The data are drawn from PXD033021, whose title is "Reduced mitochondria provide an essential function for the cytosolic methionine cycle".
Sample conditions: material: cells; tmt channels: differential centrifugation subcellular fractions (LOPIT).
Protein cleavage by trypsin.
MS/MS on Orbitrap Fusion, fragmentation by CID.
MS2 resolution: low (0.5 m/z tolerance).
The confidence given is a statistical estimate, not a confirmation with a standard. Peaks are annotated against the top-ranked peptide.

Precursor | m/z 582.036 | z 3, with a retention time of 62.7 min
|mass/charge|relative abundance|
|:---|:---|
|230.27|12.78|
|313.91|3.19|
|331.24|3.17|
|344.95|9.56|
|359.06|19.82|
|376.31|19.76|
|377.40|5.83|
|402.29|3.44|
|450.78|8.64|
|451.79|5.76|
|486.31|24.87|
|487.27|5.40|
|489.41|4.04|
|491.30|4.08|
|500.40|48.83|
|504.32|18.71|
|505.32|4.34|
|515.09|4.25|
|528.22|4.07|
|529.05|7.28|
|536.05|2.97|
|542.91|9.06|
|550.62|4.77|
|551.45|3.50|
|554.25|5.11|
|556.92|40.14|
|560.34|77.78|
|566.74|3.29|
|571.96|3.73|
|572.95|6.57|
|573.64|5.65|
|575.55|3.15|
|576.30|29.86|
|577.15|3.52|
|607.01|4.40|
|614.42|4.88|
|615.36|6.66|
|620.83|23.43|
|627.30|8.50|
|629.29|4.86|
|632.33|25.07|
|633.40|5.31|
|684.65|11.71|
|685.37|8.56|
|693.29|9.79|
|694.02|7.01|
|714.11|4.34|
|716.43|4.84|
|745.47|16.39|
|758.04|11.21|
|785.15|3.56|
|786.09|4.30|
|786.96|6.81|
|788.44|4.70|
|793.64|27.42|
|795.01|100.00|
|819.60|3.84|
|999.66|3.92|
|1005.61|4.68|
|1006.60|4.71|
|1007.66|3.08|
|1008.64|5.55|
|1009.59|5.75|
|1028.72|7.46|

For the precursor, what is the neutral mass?
Mass (neutral) 1743.086 Da, computed as (m/z − 1.00728) × 3.

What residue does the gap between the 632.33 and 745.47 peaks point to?
The gap amounts to 113.14; the matching residue is leucine or isoleucine (L/I) at residue mass 113.08.

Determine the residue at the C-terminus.
Lysine (K).

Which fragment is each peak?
{"a1": 331.24, "b1 or b2 2+": 359.06, "y1": 376.31, "y1 iso1": 377.40, "b4 2+": 450.78, "y2-H2O": 486.31, "b5 2+": 500.40, "y2": 504.32, "y2 iso1": 505.32, "b6 2+": 556.92, "precursor-H2O 3+": 576.30, "y3-H2O": 614.42, "y3-NH3": 615.36, "b7 2+": 620.83, "y3": 632.33, "y3 iso1": 633.40, "b8 2+": 685.37, "y8 2+": 693.29, "b2": 716.43, "y4": 745.47, "b5": 999.66, "y7": 1028.72}

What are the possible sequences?
[+229.1629]-EK[+229.1629]PSVIQQK[+229.1629]
Certainty: confident

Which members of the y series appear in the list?
y1, y2, y3, y4, y7 and y8.

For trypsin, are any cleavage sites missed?
Missed sites: 0.

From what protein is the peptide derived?
RNA helicase (PAPYR_2619, A0ABQ8UPS0), residues 55 to 63.